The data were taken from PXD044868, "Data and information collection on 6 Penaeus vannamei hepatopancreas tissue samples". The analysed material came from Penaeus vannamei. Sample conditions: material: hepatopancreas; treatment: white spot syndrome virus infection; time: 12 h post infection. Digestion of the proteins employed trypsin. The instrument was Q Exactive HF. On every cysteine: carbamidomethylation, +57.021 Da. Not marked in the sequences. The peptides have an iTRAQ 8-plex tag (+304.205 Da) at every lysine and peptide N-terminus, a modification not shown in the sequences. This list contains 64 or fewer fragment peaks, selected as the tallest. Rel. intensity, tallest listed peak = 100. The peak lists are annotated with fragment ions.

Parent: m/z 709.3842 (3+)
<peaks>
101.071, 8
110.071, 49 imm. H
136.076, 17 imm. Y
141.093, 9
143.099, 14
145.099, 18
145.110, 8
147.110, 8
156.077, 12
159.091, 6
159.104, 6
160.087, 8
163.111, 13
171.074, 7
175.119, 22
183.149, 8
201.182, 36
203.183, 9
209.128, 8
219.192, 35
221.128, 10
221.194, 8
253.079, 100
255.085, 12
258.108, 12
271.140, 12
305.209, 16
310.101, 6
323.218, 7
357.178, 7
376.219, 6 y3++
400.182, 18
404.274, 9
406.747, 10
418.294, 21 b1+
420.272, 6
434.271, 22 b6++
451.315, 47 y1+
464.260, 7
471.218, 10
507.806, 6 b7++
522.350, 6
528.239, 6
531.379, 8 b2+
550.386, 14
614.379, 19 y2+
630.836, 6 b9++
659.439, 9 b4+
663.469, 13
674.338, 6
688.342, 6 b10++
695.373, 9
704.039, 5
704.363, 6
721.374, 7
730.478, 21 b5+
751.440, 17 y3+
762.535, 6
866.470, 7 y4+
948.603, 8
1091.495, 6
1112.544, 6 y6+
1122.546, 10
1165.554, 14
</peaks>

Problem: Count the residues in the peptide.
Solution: Length: 13 residues.

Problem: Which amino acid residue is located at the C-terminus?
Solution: The residue is lysine (K).

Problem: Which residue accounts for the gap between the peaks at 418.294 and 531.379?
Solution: The match is leucine or isoleucine (L/I): gap 113.085, residue mass 113.084.

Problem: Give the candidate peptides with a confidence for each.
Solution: LLAGAHFMDN[+0.9840]HYK, 0.98